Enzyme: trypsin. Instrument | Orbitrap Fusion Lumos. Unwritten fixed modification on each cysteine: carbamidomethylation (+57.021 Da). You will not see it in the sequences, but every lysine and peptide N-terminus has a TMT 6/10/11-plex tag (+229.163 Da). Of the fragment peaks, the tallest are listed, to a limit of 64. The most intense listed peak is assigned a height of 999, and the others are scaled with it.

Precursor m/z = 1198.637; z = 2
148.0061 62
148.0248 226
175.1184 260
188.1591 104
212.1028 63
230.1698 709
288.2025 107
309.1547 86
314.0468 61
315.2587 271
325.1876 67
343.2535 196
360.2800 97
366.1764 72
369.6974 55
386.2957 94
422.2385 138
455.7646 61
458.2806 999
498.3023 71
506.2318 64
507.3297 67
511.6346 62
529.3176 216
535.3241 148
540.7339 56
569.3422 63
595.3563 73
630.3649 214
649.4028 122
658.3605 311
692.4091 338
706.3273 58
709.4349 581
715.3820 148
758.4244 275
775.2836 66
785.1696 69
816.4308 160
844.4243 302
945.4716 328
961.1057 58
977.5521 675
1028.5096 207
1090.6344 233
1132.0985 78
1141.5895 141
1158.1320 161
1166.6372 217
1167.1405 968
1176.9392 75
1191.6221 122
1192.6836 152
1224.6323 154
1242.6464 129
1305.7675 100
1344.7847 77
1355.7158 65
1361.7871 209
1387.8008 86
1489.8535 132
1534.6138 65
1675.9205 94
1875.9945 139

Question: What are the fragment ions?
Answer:
mz,ion
175.1184,y1
212.1028,NP internal
230.1698,tag ion
288.2025,y2
309.1547,NPP internal
315.2587,a1
325.1876,PNL internal
343.2535,b1
366.1764,PGNP internal
422.2385,PPNL internal
458.2806,b2
498.3023,y4-NH3
529.3176,b3
535.3241,PPNLL internal
595.3563,y5-NH3
630.3649,a4
658.3605,b4
692.4091,y6-NH3
709.4349,y6
715.3820,b5
816.4308,a6
844.4243,b6
945.4716,b7
977.5521,y9
1028.5096,b8-CH4SO
1090.6344,y10
1141.5895,b9-CH4SO
1166.6372,p-CH4SO²⁺
1242.6464,b10-CH4SO
1355.7158,b11-CH4SO
1387.8008,y13-CH4SO

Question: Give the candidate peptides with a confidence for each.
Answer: LDAEGETM[+15.9949]LTIPGNPPNLLR, very strong

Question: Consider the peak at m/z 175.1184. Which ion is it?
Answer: The peak at m/z 175.1184 is y1: the last residue (R), charge 1+.